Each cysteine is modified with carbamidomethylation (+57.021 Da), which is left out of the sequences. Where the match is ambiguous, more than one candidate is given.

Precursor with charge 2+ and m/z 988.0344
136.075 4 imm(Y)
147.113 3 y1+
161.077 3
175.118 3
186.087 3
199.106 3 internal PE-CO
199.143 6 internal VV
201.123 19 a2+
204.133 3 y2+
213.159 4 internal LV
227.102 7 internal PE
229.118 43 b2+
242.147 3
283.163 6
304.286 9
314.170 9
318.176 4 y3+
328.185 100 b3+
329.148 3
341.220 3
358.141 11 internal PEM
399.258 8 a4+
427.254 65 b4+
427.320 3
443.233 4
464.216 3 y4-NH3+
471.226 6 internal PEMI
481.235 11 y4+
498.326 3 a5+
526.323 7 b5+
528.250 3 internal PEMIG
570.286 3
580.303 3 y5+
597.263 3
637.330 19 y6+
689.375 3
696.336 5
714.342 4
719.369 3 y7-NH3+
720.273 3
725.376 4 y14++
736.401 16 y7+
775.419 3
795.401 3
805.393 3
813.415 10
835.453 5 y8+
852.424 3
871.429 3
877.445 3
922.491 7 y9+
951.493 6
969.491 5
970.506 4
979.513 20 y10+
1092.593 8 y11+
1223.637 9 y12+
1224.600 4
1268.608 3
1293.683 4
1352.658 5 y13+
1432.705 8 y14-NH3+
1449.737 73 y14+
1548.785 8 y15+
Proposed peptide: DLVVVPEMIGSVVGVYNGK (99%)
Mods: none; Molecular formula: C89H147N21O27S; Theoretical neutral mass: 1974.0496 Da; Error: +2.4 ppm; Intensity explained: 80%; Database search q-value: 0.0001; Protein match: Ribosomal protein RPS15 (TGGT1_213350, A0A125YHZ1); Residues: 87-105; Residues the ladder does not order: D1-L2

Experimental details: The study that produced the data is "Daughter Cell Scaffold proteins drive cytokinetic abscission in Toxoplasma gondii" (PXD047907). Species sampled: Toxoplasma gondii GT1. The proteins underwent trypsin digestion. Data were collected on Q Exactive.